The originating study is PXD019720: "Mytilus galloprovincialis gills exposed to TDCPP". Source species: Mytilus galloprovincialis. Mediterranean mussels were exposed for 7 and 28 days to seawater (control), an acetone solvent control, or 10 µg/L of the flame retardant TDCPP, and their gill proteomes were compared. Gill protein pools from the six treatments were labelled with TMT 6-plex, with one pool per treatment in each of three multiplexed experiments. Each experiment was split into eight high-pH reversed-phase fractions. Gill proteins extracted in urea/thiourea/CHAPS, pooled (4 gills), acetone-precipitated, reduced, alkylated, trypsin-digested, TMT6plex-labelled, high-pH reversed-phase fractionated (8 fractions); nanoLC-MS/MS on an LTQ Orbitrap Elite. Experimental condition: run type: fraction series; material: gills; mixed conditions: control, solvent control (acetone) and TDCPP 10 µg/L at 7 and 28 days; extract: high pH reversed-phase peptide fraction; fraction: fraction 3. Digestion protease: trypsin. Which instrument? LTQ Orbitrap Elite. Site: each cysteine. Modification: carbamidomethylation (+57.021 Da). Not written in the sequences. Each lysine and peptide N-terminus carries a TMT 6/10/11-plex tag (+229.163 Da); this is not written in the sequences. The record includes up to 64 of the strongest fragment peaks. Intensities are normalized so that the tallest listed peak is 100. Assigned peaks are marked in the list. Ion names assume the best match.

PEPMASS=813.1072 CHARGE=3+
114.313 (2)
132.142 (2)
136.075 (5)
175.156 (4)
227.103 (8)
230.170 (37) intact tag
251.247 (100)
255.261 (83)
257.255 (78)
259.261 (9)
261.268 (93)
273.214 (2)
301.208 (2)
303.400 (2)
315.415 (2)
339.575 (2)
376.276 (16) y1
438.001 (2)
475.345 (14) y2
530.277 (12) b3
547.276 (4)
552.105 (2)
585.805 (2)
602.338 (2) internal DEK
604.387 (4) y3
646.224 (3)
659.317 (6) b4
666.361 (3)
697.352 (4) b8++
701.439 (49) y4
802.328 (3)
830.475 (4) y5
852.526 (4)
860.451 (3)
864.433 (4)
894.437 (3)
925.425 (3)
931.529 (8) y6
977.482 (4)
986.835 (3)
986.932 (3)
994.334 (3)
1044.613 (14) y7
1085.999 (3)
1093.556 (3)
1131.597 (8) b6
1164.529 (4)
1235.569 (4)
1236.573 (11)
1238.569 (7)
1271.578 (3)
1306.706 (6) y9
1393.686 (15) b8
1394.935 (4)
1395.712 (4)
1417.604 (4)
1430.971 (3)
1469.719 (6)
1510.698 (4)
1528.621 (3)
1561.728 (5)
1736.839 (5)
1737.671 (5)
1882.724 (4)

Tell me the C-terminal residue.
K (lysine).

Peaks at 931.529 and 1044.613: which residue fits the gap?
The distance between the peaks is 113.084, which fits the residue mass of leucine or isoleucine (L/I), 113.084.

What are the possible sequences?
GQDEKDFDLTEPEVK
Confidence in the match: very strong, 99%

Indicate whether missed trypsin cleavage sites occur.
Yes, 1: after K5.

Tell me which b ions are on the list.
b3, b4, b6 and b8.

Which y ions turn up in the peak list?
y1, y2, y3, y4, y5, y6, y7 and y9.

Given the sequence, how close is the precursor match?
The deviation from the calculated m/z of 813.1070 is +0.2 ppm.